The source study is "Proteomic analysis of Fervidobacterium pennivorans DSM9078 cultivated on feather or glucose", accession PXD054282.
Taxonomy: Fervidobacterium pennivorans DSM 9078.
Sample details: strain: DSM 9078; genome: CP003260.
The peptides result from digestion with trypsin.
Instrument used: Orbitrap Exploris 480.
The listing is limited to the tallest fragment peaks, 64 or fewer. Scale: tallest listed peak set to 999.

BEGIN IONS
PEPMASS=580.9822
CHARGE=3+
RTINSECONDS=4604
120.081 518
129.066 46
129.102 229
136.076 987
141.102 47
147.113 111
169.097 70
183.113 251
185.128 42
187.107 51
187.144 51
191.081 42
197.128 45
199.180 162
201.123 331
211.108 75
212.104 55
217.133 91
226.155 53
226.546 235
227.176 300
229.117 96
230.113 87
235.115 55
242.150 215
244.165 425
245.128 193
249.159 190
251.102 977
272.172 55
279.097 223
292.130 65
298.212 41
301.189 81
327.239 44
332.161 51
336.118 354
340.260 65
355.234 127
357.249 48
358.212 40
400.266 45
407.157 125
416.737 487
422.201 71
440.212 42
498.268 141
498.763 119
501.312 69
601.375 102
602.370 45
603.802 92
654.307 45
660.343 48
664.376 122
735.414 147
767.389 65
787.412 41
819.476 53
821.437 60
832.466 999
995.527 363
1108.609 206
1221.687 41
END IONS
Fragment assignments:
832.466,y7
136.076,imm. Y
251.102,a2
416.737,y7^2
995.527,y8
336.118,b3
227.176,int LL
279.097,b2
242.150,int GAL
1108.609,y9
199.180,int LL-CO
735.414,y6
498.268,y8^2
355.234,int GALL
407.157,b4
664.376,y5
169.097,int PA
501.312,y4
292.130,int YGA
340.260,int LLL
272.172,y2
226.155,int KP
332.161,int YPA
141.102,int PA-CO
129.066,int GA
400.266,y3
185.128,int AL
298.212,int ALL
1221.687,y10
Top hit: DYGALLLYPAYTKPR (very high)
Molecular formula: C83H125N19O22; Mass error: +0.1 ppm; Source protein: Cellobiose phosphorylase (Ferpe_0816, H9UBN9); Location: 596-610; Organism: Fervidobacterium pennivorans; Observed mass: 1739.925 Da